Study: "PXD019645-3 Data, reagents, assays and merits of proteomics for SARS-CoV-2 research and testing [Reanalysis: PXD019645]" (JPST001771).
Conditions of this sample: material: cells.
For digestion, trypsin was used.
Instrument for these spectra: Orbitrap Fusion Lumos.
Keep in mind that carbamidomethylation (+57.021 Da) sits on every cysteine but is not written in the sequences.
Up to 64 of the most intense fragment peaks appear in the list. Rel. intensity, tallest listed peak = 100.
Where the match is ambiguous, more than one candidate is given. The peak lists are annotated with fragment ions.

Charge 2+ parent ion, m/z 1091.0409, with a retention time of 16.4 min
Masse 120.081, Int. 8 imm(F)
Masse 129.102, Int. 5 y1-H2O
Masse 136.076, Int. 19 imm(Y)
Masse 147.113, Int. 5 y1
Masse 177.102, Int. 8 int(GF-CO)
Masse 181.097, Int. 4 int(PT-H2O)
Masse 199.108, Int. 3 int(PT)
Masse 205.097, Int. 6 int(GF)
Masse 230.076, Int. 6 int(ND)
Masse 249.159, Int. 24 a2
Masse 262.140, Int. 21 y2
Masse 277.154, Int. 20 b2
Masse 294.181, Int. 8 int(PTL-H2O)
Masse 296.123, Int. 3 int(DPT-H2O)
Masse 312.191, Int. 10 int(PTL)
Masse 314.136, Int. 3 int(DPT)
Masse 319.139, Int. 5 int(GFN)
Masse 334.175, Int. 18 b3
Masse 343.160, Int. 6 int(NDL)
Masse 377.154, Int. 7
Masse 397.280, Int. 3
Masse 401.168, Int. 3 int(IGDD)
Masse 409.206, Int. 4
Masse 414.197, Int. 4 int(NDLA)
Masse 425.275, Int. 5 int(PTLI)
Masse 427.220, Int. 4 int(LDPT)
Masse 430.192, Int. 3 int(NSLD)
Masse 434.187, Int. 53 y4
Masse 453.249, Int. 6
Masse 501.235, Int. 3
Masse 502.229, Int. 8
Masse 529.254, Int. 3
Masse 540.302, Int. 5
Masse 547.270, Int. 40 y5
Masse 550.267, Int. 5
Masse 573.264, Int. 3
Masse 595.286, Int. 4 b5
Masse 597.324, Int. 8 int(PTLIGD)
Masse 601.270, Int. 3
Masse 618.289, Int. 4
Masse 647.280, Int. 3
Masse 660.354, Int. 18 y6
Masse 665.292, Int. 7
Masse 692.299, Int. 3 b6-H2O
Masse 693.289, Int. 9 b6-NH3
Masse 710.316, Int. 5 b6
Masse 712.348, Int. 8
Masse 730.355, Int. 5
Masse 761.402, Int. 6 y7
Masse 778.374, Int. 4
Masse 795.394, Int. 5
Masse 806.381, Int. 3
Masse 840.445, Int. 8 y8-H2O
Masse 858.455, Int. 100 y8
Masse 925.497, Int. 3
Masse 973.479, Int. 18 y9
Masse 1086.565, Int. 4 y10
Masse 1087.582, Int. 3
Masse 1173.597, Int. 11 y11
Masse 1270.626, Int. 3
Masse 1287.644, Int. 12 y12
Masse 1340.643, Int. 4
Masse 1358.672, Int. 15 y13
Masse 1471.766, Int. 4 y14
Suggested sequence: YLGFNDLANSLDPTLIGDDK [confident]
Error: +1.6 ppm
Bond coverage: 16 of 19
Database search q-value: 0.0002
Neutral mass: 2180.067 Da
Stretches of unproven order: Y1-L2, F4-N5, G17-D18